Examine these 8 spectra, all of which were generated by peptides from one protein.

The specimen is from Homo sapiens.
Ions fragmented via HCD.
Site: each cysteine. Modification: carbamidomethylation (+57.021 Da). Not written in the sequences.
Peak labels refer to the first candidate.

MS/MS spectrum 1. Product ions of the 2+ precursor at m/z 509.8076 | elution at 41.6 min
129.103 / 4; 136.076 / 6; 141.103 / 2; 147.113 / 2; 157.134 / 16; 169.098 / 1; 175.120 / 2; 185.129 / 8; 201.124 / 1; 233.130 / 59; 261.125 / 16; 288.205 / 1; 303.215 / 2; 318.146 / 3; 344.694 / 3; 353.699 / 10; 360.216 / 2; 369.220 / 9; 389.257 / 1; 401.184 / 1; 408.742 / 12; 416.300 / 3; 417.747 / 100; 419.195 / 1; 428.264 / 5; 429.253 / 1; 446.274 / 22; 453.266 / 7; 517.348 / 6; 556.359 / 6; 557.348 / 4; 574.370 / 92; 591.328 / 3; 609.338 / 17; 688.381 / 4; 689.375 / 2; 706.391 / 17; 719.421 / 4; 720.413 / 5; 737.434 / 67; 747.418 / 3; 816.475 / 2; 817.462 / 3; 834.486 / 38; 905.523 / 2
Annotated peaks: y7^2+ = 417.747; y5 = 574.370; y6 = 737.434; int(PY-28) = 233.130; y7 = 834.486; a2 = 157.134; int(PY) = 261.125; y7-18^2+ = 408.742; y6^2+ = 369.220; b2 = 185.129; y8^2+ = 453.266; y5-18 = 556.359; y4 = 517.348; immonium Y = 136.076; y6-17 = 720.413; int(GTLR) = 428.264; y5-17 = 557.348; int(PYGTLR) = 688.381; y1-18 = 129.103; y6-18 = 719.421; y3 = 416.300; int(PYG) = 318.146; y7-17 = 817.462; y1 = 147.113; y2 = 303.215; y6-18^2+ = 360.216; y8 = 905.523; int(AP-28) = 141.103; y7-18 = 816.475; int(AP) = 169.098; int(PYGT) = 419.195
Suggested sequence: LAPYGTLRK, 99%

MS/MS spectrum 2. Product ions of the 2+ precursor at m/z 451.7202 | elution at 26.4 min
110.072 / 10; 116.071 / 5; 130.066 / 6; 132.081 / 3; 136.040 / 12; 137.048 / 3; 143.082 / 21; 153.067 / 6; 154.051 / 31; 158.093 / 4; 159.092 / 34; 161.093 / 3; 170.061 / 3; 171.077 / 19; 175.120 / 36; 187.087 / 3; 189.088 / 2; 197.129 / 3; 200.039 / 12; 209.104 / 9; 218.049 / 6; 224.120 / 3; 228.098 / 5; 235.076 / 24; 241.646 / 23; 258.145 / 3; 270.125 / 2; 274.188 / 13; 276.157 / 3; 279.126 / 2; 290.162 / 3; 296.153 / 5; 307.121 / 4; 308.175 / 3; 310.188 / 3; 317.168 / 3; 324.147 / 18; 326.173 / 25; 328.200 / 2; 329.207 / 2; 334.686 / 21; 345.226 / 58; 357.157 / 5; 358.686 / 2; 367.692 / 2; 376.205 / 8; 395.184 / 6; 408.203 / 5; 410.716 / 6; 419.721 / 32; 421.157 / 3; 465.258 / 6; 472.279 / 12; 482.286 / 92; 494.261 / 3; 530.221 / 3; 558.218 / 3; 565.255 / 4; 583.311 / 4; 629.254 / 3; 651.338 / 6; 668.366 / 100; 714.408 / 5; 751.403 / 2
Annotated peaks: y5 = 668.366; y4 = 482.286; y3 = 345.226; y1 = 175.120; immonium W = 159.092; parent-64^2+ = 419.721; y5-17^2+ = 326.173; b2 = 235.076; y4^2+ = 241.646; y5^2+ = 334.686; b2-64 = 171.077; int(WH) = 324.147; y2 = 274.188; immonium H = 110.072; int(HA) = 209.104; y6-64^2+ = 376.205; int(WHA) = 395.184; y5-17 = 651.338; y4-17 = 465.258; int(WH-28) = 296.153; b3-64 = 357.157; y6^2+ = 408.203; b5-64 = 565.255; y1-17 = 158.093; int(HAV) = 308.175; a4 = 530.221; b4 = 558.218; b3 = 421.157; b5 = 629.254; y6-64 = 751.403; y3-17 = 328.200
Suggested sequence: SM(ox)WHAVR, 99%

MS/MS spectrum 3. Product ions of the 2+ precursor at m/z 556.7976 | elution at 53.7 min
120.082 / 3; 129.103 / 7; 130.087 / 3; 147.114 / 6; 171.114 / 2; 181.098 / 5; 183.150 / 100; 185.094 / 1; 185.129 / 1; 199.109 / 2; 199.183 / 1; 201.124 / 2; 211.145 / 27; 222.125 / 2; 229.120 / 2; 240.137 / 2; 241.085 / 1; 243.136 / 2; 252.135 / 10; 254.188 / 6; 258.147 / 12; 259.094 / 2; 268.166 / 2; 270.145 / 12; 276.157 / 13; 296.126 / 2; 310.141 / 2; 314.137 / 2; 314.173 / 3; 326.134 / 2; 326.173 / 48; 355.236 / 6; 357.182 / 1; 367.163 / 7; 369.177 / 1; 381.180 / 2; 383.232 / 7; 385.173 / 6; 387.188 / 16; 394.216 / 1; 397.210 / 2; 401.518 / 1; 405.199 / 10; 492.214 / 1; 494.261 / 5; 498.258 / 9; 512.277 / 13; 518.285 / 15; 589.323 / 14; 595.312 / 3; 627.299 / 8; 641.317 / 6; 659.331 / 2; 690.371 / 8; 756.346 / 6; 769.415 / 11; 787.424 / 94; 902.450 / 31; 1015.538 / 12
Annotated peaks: a2 = 183.150; y7 = 787.424; b3 = 326.173; y8 = 902.450; b2 = 211.145; y3-18 = 387.188; y4 = 518.285; y5 = 589.323; int(PTALE) = 512.277; y2 = 276.157; y2-18 = 258.147; y9 = 1015.538; int(PTA) = 270.145; y7-18 = 769.415; y3 = 405.199; int(PTA-18) = 252.135; y6 = 690.371; int(PTAL) = 383.232; y1-18 = 129.103; int(PTALEE) = 641.317; y1 = 147.114; int(DPTA) = 385.173; int(PT-18) = 181.098; y1-17 = 130.087; int(ALE) = 314.173; b6 = 595.312; int(PT) = 199.109; int(DPT-18) = 296.126; int(LD-28) = 201.124; int(EE) = 259.094; int(DPT) = 314.137; int(LD) = 229.120; int(LE) = 243.136; int(PT-28) = 171.114; int(AL) = 185.129; y7^2+ = 394.216; int(EE-18) = 241.085
Suggested sequence: PLDPTALEEK, 99%

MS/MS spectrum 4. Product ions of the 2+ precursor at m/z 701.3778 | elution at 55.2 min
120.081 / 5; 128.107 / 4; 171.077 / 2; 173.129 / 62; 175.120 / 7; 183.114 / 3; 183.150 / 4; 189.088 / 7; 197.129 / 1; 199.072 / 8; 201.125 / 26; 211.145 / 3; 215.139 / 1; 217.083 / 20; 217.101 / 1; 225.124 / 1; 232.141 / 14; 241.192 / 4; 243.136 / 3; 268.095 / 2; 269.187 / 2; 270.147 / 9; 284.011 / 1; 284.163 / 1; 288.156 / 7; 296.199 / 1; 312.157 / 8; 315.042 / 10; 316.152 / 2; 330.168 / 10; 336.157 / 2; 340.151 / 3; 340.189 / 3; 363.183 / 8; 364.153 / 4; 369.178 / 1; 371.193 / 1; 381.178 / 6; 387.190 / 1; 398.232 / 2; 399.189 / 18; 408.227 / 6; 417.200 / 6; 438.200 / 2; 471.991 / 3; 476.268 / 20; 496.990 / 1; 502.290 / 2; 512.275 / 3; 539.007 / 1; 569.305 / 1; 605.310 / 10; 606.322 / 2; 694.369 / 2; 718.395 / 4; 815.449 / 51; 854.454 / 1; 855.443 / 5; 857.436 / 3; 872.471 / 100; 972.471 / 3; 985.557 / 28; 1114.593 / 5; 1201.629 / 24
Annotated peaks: y8 = 872.471; a2 = 173.129; y7 = 815.449; y9 = 985.557; b2 = 201.125; y11 = 1201.629; y4 = 476.268; int(SE) = 217.083; b4-18 = 399.189; y2 = 232.141; y5 = 605.310; int(ISE) = 330.168; b3-18 = 270.147; y3 = 363.183; int(ISE-18) = 312.157; int(SE-18) = 199.072; y1 = 175.120; int(SE-28) = 189.088; b3 = 288.156; y7^2+ = 408.227; b4 = 417.200; y10 = 1114.593; y8-17 = 855.443; y6 = 718.395; int(PL-28) = 183.150; int(EL) = 243.136; b5-18 = 512.275; int(PLE) = 340.189; int(PL) = 211.145; b2-18 = 183.114; y8-18 = 854.454; int(EL-28) = 215.139; int(SELG) = 387.190; int(EL-18) = 225.124
Suggested sequence: SISELGPLELMGR, 99%

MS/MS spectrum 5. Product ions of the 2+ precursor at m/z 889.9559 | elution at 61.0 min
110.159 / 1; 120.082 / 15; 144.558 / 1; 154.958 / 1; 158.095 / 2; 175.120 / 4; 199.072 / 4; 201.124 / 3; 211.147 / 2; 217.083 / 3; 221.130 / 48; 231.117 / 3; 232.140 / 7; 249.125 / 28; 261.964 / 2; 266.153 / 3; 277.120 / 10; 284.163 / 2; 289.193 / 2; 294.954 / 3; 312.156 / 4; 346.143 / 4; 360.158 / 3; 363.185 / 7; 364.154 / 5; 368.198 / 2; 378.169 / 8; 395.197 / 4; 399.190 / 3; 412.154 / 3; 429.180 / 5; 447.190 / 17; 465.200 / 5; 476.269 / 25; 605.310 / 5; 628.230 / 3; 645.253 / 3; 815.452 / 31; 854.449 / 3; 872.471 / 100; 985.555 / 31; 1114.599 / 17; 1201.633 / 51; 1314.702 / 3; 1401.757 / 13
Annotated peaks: y8 = 872.471; y11 = 1201.633; a2 = 221.130; y9 = 985.555; y7 = 815.452; b2 = 249.125; y4 = 476.269; b4-18 = 447.190; y10 = 1114.599; immonium F = 120.082; y13 = 1401.757; int(FE) = 277.120; b3 = 378.169; y2 = 232.140; y3 = 363.185; int(FES) = 364.154; b4 = 465.200; y5 = 605.310; y1 = 175.120; int(FES-18) = 346.143; int(ES-18) = 199.072; int(ES) = 217.083; int(SI) = 201.124; b3-18 = 360.158; b2-18 = 231.117; int(PL) = 211.147; y1-17 = 158.095
Suggested sequence: TFESISELGPLELMGR, 99%

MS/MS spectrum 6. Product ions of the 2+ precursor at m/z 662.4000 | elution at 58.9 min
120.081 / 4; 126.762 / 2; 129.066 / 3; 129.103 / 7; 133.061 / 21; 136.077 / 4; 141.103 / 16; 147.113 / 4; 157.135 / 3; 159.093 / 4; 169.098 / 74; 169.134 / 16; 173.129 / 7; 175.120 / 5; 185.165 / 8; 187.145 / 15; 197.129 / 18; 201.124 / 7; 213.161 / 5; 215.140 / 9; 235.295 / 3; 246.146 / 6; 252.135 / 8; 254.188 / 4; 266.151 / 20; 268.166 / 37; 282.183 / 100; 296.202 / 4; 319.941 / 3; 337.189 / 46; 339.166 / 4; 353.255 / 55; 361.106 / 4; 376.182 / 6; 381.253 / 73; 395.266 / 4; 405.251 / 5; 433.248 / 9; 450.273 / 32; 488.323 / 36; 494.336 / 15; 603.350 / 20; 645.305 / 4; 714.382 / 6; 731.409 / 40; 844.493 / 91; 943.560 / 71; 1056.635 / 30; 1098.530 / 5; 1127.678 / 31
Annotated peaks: int(PAI) = 282.183; y7 = 844.493; int(PA) = 169.098; b4 = 381.253; y8 = 943.560; a4 = 353.255; y6 = 731.409; b3 = 268.166; y4 = 488.323; y10 = 1127.678; y9 = 1056.635; y5 = 603.350; b2 = 197.129; int(PA-28) = 141.103; a2 = 169.134; int(PAIVL) = 494.336; int(IV-28) = 185.165; int(LS) = 201.124; int(LS-28) = 173.129; y6-17 = 714.382; y1 = 175.120; int(IV) = 213.161
Suggested sequence: VPAIVLQDLSLR, 90%

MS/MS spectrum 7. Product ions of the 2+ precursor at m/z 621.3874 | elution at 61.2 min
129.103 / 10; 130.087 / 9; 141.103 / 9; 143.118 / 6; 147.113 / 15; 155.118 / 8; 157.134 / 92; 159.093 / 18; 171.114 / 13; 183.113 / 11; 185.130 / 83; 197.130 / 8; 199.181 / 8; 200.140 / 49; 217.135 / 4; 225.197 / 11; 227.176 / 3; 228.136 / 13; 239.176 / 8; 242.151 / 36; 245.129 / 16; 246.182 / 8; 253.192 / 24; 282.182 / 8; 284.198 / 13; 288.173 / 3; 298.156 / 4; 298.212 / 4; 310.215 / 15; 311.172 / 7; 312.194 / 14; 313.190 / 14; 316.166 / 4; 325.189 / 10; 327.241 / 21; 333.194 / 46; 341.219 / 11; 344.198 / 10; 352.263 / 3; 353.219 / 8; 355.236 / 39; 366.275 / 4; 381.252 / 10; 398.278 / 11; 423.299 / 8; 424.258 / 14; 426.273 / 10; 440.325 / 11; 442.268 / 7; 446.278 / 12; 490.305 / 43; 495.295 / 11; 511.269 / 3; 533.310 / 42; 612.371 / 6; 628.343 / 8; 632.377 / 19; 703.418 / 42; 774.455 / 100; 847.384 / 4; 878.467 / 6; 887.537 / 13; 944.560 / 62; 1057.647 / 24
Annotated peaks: y7 = 774.455; a2 = 157.134; b2 = 185.130; y9 = 944.560; y2 = 333.194; y4 = 533.310; y6 = 703.418; b4 = 355.236; int(GIA) = 242.151; y10 = 1057.647; a4 = 327.241; y5 = 632.377; immonium W = 159.093; y1 = 147.113; int(GIAA) = 313.190; int(LG) = 171.114; y8 = 887.537; int(LLG) = 284.198; y3 = 446.278; y1-18 = 129.103; y1-17 = 130.087; int(LL-28) = 199.181; int(LG-28) = 143.118; y2-17 = 316.166; b3 = 298.212; int(LL) = 227.176
Suggested sequence: ALLGIAAVSLWK, 99%

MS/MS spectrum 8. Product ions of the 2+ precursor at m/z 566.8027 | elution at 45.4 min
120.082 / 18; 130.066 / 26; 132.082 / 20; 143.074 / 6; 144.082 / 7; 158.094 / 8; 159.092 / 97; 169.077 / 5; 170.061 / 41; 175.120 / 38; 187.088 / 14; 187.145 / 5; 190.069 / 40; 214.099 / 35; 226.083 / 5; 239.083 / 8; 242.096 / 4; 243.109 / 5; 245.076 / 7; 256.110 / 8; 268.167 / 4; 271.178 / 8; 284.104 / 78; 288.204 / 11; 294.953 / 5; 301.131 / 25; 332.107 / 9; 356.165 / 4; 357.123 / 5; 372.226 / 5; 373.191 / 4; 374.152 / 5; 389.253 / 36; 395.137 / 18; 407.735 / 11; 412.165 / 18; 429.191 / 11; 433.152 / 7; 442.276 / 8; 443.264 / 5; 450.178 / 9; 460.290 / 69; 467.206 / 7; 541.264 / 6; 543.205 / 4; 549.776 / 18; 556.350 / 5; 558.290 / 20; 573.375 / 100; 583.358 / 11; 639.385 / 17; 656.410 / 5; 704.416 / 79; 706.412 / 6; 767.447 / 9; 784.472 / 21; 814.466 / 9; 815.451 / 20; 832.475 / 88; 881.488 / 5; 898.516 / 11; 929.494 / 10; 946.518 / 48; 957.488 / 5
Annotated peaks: y5 = 573.375; immonium W = 159.092; y7 = 832.475; y6 = 704.416; b2-17 = 284.104; y4 = 460.290; y8 = 946.518; y1 = 175.120; y3 = 389.253; b2 = 301.131; y7-17 = 815.451; parent-17^2+ = 558.290; b3-17 = 412.165; y7-18^2+ = 407.735; y2 = 288.204; b3 = 429.191; y8-17 = 929.494; y7-18 = 814.466; y2-17 = 271.178; y1-17 = 158.094; y4-18 = 442.276; int(NQ) = 243.109; int(NQM) = 374.152; y4-17 = 443.264; y5-17 = 556.350; y3-17 = 372.226; b4-17 = 543.205; int(QML) = 373.191
Suggested sequence: WNQMLATLR, 99%

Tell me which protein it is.
Synaptotagmin-12 (SYT12, Q8IV01).

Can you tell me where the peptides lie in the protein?
ALLGIAAVSLWK (30-41), TFESISELGPLELMGR (103-118), SISELGPLELMGR (106-118), LAPYGTLRK (122-130), PLDPTALEEK (224-233), VPAIVLQDLSLR (358-369), WNQMLATLR (401-409), SMWHAVR (413-419).

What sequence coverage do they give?
The protein has 421 residues and they cover 75 of them (18%).